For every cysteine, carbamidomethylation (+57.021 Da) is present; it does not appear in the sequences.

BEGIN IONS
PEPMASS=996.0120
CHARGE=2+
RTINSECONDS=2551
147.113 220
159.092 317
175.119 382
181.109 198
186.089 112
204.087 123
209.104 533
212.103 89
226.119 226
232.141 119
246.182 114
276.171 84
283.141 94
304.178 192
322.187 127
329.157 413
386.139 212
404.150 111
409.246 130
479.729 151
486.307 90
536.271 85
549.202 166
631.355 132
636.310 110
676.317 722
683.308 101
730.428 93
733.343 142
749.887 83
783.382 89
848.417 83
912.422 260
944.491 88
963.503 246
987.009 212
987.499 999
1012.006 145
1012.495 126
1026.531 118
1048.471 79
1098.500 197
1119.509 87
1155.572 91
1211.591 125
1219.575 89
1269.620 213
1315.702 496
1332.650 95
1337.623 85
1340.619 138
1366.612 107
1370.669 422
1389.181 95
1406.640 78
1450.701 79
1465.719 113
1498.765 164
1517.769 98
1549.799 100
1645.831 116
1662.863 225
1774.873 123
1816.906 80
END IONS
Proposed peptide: RGDIVLAQFSLDNSWNR
Est. probability: 0.90
Other candidates: n/a
Modified residues: none
Molecular formula: C87H135N27O27
Theoretical neutral mass: 1990.0021 Da
Explained intensity: 38%
Backbone bonds with an ion: 5 of 16
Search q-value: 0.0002
Measured neutral mass: 1990.009 Da
Matched peaks:
  175.119 y1
  676.317 y5
  1337.623 y11
  1450.701 y12
  1662.863 y14
  329.157 b3
  1315.702 b12
  1816.906 b16
  1645.831 y14-NH3
  1498.765 b14-H2O
  749.887 b14-H2O++
  987.009 parent-H2O++
  987.499 parent-NH3++
  159.092 W immonium

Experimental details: The analysed material came from Arabidopsis thaliana. Conditions of this sample: strain: Columbia-0; material: germinating seeds; genotype: wild type; extract: total protein, chloroform/methanol precipitation, tryptic digest. The protein sample was treated with trypsin for digestion. Instrument and fragmentation method: Q Exactive HF, HCD.